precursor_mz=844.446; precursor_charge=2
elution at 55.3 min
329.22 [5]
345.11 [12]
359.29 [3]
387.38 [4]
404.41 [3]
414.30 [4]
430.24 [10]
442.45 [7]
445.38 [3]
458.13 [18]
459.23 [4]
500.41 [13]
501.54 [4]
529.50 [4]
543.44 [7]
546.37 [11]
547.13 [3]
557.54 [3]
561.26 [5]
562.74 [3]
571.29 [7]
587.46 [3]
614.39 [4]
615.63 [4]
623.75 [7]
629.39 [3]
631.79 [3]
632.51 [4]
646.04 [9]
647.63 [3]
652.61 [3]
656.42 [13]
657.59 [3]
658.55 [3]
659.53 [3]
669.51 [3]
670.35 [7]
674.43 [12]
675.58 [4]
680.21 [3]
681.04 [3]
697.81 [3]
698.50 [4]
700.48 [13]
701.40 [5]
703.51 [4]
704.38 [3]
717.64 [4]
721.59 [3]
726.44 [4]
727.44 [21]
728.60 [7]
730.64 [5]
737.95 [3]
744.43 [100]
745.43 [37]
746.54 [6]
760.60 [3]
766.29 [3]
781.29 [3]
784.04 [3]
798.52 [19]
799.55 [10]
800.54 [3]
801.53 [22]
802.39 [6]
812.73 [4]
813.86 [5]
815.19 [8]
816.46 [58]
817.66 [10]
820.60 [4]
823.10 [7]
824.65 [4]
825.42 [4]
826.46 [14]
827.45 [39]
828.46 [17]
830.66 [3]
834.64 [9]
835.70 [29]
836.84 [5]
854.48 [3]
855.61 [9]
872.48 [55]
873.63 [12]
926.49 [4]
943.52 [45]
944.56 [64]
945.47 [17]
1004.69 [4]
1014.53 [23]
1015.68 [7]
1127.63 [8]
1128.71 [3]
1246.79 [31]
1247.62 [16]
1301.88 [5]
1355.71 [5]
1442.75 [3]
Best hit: SAFAALLAAQPQDASAR
Estimated confidence: high, 99%
Modifications: none; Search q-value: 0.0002; Observed mass: 1686.877 Da
Fragment ions:
404.41: y4+
744.43: y7+
872.48: y8+
943.52: y9+
1014.53: y10+
1127.63: y11+
561.26: b6+
674.43: b7+
816.46: b9+
944.56: b10+
1355.71: b14+
1442.75: b15+
629.39: y6-H2O+
726.44: y7-H2O+
854.48: y8-H2O+
359.29: b4-H2O+
430.24: b5-H2O+
656.42: b7-H2O+
727.44: b8-H2O+
798.52: b9-H2O+
835.70: prec-H2O++
657.59: b7-H2O+ M+1
675.58: b7+ M+1
728.60: b8-H2O+ M+1
799.55: b9-H2O+ M+1
817.66: b9+ M+1
873.63: y8+ M+1
945.47: b10+ M+1
1015.68: y10+ M+1
1128.71: y11+ M+1

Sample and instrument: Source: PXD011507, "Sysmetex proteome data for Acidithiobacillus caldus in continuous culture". Sample origin: Acidithiobacillus caldus. Recorded for this sample: strain: DSM 8584; genome: GCF_000175575.2; setting: axenic continuous culture, 38 °C; medium: Mackintosh basal salt medium with 5 mM potassium tetrathionate, pH 2.0. Protein cleavage by trypsin. How were the spectra acquired? On LTQ Orbitrap Elite, using CID. Fragment m/z values are accurate only to about 0.5.